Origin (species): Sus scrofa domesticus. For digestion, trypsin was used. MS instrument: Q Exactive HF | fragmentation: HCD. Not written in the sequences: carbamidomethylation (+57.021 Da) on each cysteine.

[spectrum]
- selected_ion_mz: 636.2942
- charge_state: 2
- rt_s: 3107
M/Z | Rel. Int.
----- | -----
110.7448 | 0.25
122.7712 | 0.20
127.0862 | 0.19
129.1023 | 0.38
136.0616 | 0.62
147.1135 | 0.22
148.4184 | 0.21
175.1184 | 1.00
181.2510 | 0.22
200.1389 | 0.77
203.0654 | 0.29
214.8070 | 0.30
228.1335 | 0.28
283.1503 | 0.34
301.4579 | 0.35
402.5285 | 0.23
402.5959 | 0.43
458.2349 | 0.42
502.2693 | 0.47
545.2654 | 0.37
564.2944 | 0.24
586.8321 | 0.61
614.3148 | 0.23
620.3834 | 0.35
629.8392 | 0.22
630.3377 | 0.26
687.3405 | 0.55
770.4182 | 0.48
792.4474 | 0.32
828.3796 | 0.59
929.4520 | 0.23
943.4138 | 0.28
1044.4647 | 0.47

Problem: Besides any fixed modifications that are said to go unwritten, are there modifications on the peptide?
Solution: Nope.

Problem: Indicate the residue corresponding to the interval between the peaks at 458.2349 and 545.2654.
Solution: The residue mass of serine (S) is 87.0320, which matches the gap of 87.0305.

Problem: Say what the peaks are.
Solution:
175.1184 y1
200.1389 a2
228.1335 b2
458.2349 y4
545.2654 y5
828.3796 y8
943.4138 y9
1044.4647 y10

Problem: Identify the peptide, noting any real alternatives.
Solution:
1) NLTDGPESPADR (secure, 99%)

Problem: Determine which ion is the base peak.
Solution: m/z: 175.1184 | Ion: y1 | Description: the last residue (R), charge 1+

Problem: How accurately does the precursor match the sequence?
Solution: Calculation gives m/z 636.2968, hence an error of -4.0 ppm.

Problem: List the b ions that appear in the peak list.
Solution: b2.